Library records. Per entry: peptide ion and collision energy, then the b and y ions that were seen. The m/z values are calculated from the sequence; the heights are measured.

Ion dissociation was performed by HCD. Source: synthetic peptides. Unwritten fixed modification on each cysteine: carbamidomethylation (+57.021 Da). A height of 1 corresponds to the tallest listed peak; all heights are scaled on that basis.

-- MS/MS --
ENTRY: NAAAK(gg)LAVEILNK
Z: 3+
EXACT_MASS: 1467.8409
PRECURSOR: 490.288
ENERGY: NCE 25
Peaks
131.0815:0.02 [y2^2]
147.1128:0.09 [y1]
186.0873:0.61 [b2]
244.1656:0.02 [y4^2]
257.1244:0.21 [b3]
261.1557:0.24 [y2]
285.6534:0.02 [b5^2]
308.6869:0.03 [y5^2]
328.1616:0.08 [b4]
342.1954:0.08 [b6^2]
358.2211:0.18 [y6^2]
374.2398:0.29 [y3]
377.7140:0.07 [b7^2]
393.7396:0.03 [y7^2]
450.2816:0.03 [y8^2]
487.3239:0.40 [y4]
491.7694:0.02 [b9^2]
570.2994:0.05 [b5]
571.3506:0.32 [y9^2]
606.8691:0.49 [y10^2]
616.3665:1.00 [y5]
642.3877:0.96 [y11^2]
661.8750:0.02 [b12^2]
677.9062:0.26 [y12^2]
683.3835:0.21 [b6]
715.4349:0.85 [y6]
754.4206:0.21 [b7]
786.4720:0.62 [y7]
853.4890:0.04 [b8]
899.5560:0.38 [y8]
982.5316:0.05 [b9]
1141.6940:0.02 [y9]

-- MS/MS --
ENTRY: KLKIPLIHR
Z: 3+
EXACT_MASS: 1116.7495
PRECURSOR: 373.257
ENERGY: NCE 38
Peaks
156.5926:0.05 [y2^2]
175.1190:0.91 [y1]
213.1346:0.03 [y3^2]
242.1863:0.30 [b2]
290.7127:0.04 [b5^2]
312.1779:0.69 [y2]
318.2030:0.14 [y5^2]
370.2813:0.08 [b3]
425.2619:1.00 [y3]
483.3653:0.08 [b4]
538.3460:0.47 [y4]
580.4181:0.03 [b5]
635.3987:0.89 [y5]
693.5021:0.01 [b6]
748.4828:0.12 [y6]
876.5778:0.01 [y7]

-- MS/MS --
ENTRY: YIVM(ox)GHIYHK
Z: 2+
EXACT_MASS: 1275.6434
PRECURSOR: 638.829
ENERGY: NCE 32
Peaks
147.1128:0.26 [y1]
277.1547:1.00 [b2]
284.1717:0.27 [y2]
376.2231:0.17 [b3]
377.7034:0.03 [y6^2]
447.2350:0.32 [y3]
451.2211:0.22 [y7^2]
500.7553:0.69 [y8^2]
523.2585:0.05 [b4]
557.2973:0.20 [y9^2]
560.3191:0.18 [y4]
565.7762:0.07 [b9^2]
580.2800:0.03 [b5]
697.3780:0.11 [y5]
717.3389:0.26 [b6]
754.3995:0.53 [y6]
830.4229:0.15 [b7]
901.4349:0.47 [y7]
993.4863:0.15 [b8]
1000.5033:0.71 [y8]
1130.5452:0.07 [b9]

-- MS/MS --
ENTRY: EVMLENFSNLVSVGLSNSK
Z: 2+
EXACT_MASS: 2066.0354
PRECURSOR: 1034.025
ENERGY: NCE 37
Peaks
147.1128:0.13 [y1]
229.1183:1.00 [b2]
234.1448:0.20 [y2]
348.1878:0.27 [y3]
360.1588:0.33 [b3]
435.2198:0.60 [y4]
473.2428:0.05 [b4]
548.3038:0.21 [y5]
605.3253:0.91 [y6]
704.3937:0.34 [y7]
791.4258:0.72 [y8]
890.4942:0.27 [y9]
1003.5782:0.07 [y10]
1117.6212:0.07 [y11]
1204.6532:0.07 [y12]
1465.7645:0.04 [y14]